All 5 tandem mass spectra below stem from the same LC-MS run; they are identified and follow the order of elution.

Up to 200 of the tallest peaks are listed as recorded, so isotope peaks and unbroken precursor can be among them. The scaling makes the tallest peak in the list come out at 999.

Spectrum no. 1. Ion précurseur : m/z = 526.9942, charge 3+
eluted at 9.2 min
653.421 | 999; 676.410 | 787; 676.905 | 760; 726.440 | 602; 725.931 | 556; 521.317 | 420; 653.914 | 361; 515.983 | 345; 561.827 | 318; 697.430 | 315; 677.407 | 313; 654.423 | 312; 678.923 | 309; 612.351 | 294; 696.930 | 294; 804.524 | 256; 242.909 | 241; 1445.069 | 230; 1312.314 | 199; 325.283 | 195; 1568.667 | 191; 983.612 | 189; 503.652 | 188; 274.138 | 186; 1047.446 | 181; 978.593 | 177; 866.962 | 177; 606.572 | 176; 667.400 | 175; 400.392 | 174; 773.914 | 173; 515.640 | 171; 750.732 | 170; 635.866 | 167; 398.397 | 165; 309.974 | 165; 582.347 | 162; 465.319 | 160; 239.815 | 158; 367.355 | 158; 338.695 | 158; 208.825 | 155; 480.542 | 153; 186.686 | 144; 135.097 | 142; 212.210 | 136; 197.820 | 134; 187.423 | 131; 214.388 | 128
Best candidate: KVKTPQPKKAAKSPA
P(correct): 0.90
Alternatives: none close
Molecular formula: C71H127N21O19
Theoretical neutral mass: 1577.9617 Da
Matched intensity: 38%
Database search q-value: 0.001
Interpreted peaks: 274.138 -> y3 +SPA | 561.827 -> y11^2 | 612.351 -> y12^2 +T | 676.410 -> y13^2 +K | 725.931 -> y14^2 +V | 653.421 -> b12^2 | 696.930 -> b13^2 +S | 667.400 -> y13-H2O^2 | 521.317 -> precursor-NH3^3 | 697.430 -> b13^2 13C | 726.440 -> y14^2 13C

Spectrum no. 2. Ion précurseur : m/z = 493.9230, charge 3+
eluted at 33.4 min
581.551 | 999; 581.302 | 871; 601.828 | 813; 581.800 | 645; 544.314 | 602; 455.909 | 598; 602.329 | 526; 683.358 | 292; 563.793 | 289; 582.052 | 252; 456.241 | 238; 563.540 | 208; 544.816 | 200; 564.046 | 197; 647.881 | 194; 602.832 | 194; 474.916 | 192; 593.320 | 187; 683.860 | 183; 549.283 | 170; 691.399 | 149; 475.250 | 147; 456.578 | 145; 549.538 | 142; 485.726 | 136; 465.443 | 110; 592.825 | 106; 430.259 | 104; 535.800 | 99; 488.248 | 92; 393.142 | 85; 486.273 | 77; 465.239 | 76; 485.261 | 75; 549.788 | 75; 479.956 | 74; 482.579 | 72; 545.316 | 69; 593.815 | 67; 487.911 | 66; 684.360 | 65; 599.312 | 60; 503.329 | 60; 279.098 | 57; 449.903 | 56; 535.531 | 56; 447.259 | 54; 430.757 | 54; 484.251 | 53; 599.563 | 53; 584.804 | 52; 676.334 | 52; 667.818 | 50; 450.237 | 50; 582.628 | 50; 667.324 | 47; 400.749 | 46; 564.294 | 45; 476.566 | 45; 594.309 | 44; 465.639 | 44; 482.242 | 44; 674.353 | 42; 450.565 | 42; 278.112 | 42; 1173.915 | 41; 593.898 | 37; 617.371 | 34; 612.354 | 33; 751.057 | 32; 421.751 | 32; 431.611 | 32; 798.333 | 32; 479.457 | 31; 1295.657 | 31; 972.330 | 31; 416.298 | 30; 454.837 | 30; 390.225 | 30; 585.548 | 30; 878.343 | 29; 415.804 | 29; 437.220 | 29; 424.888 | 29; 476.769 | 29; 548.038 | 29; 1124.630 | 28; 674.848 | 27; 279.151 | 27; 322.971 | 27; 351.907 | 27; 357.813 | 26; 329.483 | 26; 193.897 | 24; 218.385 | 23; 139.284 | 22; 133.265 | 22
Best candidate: GGYDVEKNNSRIK
P(correct): 0.99
Alternatives: none close
Molecular formula: C62H102N20O22
Theoretical neutral mass: 1478.7478 Da
Matched intensity: 44%
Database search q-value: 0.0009
Interpreted peaks: 416.298 -> y3 +RIK | 503.329 -> y4 +S | 617.371 -> y5 +N | 430.259 -> y7^2 +KN | 544.314 -> y9^2 +VE | 601.828 -> y10^2 +D | 683.358 -> y11^2 +Y | 455.909 -> y11^3 | 474.916 -> y12^3 +G | 278.112 -> b3 +GGY | 393.142 -> b4 +D | 667.324 -> b12^2 | 421.751 -> y7-NH3^2 | 535.800 -> y9-NH3^2 | 592.825 -> y10-H2O^2 | 593.320 -> y10-NH3^2 | 674.353 -> y11-H2O^2 | 488.248 -> precursor-NH3^3 | 430.757 -> y7^2 13C | 456.241 -> y11^3 13C | 456.578 -> y11^3 13C2 | 475.250 -> y12^3 13C | 544.816 -> y9^2 13C | 545.316 -> y9^2 13C2 | 602.329 -> y10^2 13C | 602.832 -> y10^2 13C2 | 674.848 -> y11-H2O^2 13C | 683.860 -> y11^2 13C | 684.360 -> y11^2 13C2

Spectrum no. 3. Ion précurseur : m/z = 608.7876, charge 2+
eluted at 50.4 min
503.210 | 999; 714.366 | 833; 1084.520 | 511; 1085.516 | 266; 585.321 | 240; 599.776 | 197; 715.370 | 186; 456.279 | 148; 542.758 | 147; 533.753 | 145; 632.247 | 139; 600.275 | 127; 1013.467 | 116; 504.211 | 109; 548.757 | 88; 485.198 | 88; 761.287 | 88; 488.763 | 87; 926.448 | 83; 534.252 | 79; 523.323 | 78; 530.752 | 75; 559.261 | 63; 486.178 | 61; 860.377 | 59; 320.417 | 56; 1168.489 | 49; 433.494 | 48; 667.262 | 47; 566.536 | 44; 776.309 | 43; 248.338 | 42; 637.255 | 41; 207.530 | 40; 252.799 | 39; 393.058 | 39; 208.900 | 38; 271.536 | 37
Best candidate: KLDVEEPDSAN
P(correct): 0.99
Alternatives: none close
Molecular formula: C50H81N13O22
Theoretical neutral mass: 1215.5619 Da
Matched intensity: 83%
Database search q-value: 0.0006
Interpreted peaks: 503.210 -> y5 | 632.247 -> y6 +E | 761.287 -> y7 +E | 860.377 -> y8 +V | 456.279 -> b4 | 585.321 -> b5 +E | 714.366 -> b6 +E | 926.448 -> b8 +PD | 1013.467 -> b9 +S | 1084.520 -> b10 +A | 542.758 -> b10^2 | 485.198 -> y5-H2O | 486.178 -> y5-NH3 | 533.753 -> b10-H2O^2 | 599.776 -> precursor-H2O^2 | 504.211 -> y5 13C | 534.252 -> b10-H2O^2 13C | 600.275 -> precursor-H2O^2 13C | 715.370 -> b6 13C | 1085.516 -> b10 13C

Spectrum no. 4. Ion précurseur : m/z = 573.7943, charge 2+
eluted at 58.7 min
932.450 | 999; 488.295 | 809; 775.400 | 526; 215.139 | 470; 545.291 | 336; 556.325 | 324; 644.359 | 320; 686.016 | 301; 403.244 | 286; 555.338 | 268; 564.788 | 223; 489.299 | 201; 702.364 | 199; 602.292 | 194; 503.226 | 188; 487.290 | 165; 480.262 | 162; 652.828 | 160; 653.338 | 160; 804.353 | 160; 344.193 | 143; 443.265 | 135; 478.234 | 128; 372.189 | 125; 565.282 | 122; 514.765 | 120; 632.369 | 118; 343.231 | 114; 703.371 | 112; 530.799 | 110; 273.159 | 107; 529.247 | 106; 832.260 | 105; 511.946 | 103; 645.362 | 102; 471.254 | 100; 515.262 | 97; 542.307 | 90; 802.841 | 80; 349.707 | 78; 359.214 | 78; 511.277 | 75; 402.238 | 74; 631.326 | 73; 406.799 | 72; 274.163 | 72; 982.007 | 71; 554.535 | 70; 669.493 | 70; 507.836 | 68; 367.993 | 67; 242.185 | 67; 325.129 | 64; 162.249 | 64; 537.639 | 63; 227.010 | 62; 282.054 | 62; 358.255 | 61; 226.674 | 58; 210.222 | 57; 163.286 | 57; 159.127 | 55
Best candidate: SANVMVDSKPV
P(correct): 0.99
Alternatives: none close
Molecular formula: C48H83N13O17S
Theoretical neutral mass: 1145.5751 Da
Matched intensity: 40%
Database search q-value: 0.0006
Interpreted peaks: 215.139 -> y2 +PV | 343.231 -> y3 +K | 545.291 -> y5 +DS | 644.359 -> y6 +V | 775.400 -> y7 +M | 372.189 -> b4 | 503.226 -> b5 +M | 602.292 -> b6 +V | 804.353 -> b8 +DS | 932.450 -> b9 +K | 344.193 -> a4 | 564.788 -> precursor-H2O^2 | 565.282 -> precursor-NH3^2 | 645.362 -> y6 13C

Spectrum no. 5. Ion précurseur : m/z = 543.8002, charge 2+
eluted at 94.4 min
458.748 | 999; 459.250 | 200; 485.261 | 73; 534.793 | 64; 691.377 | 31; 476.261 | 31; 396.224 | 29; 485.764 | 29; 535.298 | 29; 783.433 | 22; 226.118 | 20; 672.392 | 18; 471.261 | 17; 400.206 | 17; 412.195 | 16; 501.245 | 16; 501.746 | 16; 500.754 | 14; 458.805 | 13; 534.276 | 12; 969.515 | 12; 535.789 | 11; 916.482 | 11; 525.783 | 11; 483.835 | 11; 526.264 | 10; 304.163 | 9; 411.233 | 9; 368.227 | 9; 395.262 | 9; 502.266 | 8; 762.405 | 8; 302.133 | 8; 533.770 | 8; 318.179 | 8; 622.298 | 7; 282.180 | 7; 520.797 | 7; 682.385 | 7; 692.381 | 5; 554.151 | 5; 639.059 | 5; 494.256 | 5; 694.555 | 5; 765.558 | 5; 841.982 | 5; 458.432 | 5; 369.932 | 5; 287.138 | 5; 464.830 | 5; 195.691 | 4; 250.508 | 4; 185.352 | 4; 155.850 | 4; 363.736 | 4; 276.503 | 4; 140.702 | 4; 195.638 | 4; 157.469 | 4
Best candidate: GLPGAGKTTWV
P(correct): 0.90
Alternatives: none close
Molecular formula: C50H79N13O14
Theoretical neutral mass: 1085.5869 Da
Matched intensity: 83%
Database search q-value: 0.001
Interpreted peaks: 304.163 -> y2 +WV | 691.377 -> y6 | 916.482 -> y9 +PGA | 458.748 -> y9^2 | 396.224 -> b5 | 682.385 -> b8 +GKT | 783.433 -> b9 +T | 969.515 -> b10 +W | 485.261 -> b10^2 | 476.261 -> b10-H2O^2 | 368.227 -> a5 | 534.793 -> precursor-H2O^2 | 226.118 -> int PGA | 411.233 -> int PGAGK | 459.250 -> y9^2 13C | 485.764 -> b10^2 13C | 535.298 -> precursor-H2O^2 13C | 692.381 -> y6 13C

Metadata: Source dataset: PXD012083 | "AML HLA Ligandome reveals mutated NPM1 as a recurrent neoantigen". Taxon: Homo sapiens. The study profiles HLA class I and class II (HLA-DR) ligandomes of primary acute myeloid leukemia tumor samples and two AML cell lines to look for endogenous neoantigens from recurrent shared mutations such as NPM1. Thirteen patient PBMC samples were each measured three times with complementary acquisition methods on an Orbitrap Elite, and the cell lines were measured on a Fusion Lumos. Experimental condition: material: peripheral blood mononuclear cells; clinical group: acute myeloid leukemia; extract: HLA-bound peptides (immunoprecipitation). The peptides went into the measurement without being digested by a protease. Fragmentation = CID.